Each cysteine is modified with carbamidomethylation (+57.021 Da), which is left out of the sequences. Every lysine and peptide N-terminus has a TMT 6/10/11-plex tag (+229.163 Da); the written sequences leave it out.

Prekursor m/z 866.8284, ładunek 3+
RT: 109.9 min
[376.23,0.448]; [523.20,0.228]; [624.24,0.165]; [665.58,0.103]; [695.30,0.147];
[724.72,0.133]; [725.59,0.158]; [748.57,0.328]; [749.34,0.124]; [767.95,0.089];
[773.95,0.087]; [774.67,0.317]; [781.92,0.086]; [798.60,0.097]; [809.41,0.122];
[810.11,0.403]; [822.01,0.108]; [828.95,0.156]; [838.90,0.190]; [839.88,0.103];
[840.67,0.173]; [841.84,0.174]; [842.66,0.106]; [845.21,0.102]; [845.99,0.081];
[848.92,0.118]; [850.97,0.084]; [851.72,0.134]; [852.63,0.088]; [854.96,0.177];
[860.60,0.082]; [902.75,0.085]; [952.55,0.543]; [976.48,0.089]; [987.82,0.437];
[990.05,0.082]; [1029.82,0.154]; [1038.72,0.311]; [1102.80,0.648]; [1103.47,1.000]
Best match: VNFDNVGAGYLALLQVATFK
ID confidence: 90%
Calculated mass: 2597.4623 Da | Share of listed intensity explained: 48% | Order not fixed by the main ion series: V1-G9, Y10-L14
Fragment matches: [(376.23, "y1"), (523.20, "y2"), (624.24, "y3"), (695.30, "y4"), (748.57, "y11 2+"), (767.95, "y12-H2O 2+"), (838.90, "b14 2+"), (902.75, "b15 2+"), (952.55, "b16 2+"), (987.82, "b17 2+"), (1038.72, "b18 2+"), (1103.47, "b9")]

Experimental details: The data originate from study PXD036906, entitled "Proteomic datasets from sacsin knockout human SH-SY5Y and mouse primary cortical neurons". The sample was prepared from Mus musculus. enzyme=trypsin. The method of fragmentation was CID. MS2 resolution: low (0.5 m/z tolerance).